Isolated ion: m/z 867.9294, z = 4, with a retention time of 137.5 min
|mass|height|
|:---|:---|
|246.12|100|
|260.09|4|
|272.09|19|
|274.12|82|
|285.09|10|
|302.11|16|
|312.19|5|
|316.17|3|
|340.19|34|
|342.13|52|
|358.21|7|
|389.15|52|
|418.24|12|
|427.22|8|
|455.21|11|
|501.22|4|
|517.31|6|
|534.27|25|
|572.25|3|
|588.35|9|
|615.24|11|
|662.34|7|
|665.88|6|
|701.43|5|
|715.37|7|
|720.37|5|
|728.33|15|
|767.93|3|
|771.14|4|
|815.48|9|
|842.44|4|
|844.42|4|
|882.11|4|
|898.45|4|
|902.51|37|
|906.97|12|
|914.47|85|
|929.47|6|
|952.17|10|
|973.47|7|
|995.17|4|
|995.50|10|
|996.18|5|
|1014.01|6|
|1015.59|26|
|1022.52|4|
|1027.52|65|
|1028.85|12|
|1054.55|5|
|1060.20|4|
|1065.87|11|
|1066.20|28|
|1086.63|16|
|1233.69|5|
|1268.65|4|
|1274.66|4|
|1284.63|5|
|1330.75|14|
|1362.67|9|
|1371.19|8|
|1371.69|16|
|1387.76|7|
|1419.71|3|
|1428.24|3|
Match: SWDPEIPLFLEDVDEFGRPPRPVAGDMVER - 90%
PTMs: none
Molecular formula: C156H234N40O48S
Calculated mass: 3467.6820 Da
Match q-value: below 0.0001
Source protein: Uncharacterized protein (LtaPh_1301300, A0A640KC34)
Taxon: Leishmania tarentolae
Neutral mass: 3467.688 Da
Residues whose order the peaks leave open: S1-W2, F9-D12, V13-D14, F16-R18, P19-R21, P22-D26, M27-R30
Annotated peaks: 246.12 -> a2; 274.12 -> b2; 302.11 -> int. WD; 340.19 -> int. PEI; 342.13 -> int. DPE; 358.21 -> int. PLF; 389.15 -> b3; 455.21 -> int. DPEI; 534.27 -> y4; 615.24 -> b5; 662.34 -> y12(2+); 715.37 -> int. PLFLED; 728.33 -> b6; 842.44 -> y15(2+); 844.42 -> y22(3+); 882.11 -> y23(3+); 898.45 -> y16-NH3(2+); 906.97 -> y16(2+); 914.47 -> y24(3+); 952.17 -> y25(3+); 973.47 -> y9; 995.17 -> y26(3+); 995.50 -> y26(3+) M+1; 1014.01 -> y18(2+); 1027.52 -> y27(3+); 1065.87 -> y28(3+); 1066.20 -> y28(3+) M+1; 1362.67 -> y24-NH3(2+); 1371.19 -> y24(2+); 1371.69 -> y24(2+) M+1

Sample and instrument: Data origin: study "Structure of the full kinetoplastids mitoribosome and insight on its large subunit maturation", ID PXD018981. Species listed for the study: Leishmania tarentolae and Trypanosoma cruzi cruzi. Protein digestion was performed with trypsin. Spectra from Q Exactive, fragmentation method HCD.